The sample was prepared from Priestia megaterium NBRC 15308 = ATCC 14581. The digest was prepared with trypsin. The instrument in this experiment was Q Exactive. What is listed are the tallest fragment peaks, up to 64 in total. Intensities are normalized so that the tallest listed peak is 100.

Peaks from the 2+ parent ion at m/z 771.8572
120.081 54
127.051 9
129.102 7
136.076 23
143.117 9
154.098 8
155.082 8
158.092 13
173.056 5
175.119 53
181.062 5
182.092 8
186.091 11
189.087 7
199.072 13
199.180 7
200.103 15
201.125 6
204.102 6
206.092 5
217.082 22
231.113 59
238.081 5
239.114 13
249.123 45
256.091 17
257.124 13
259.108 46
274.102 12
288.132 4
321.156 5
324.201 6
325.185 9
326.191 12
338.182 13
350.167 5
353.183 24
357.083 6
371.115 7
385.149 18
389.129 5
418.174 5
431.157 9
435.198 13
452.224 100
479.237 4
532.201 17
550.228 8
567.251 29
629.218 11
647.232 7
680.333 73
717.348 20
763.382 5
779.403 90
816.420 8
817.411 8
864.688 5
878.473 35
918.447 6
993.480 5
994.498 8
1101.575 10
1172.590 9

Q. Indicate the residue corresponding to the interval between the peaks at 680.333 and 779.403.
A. A residue mass of 99.068, that of valine (V), matches the observed gap of 99.070.

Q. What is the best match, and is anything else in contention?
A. EFGDTDVVLDNYR
Estimated confidence: secure, 99%

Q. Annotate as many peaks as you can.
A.
- 452.224: y3
- 779.403: y6
- 680.333: y5
- 120.081: Imm-F
- 175.119: y1
- 259.108: b2-H2O
- 249.123: a2
- 878.473: y7
- 567.251: y4
- 136.076: Imm-Y
- 217.082: internal DT
- 532.201: b5-H2O
- 256.091: internal GDT-H2O
- 338.182: y2
- 199.072: internal DT-H2O
- 158.092: y1-NH3
- 435.198: y3-NH3
- 274.102: internal GDT
- 431.157: b4-H2O
- 550.228: y4-NH3
- 647.232: b6-H2O
- 189.087: internal DT-CO
- 321.156: y2-NH3
- 173.056: internal GD
- 389.129: internal GDTD

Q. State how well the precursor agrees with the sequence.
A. The error is 0.0 ppm relative to the theoretical m/z of 771.8572.

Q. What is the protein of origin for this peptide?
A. ABC transporter family protein (BG04_3412, A0A0B6AI73), residues 223 to 235.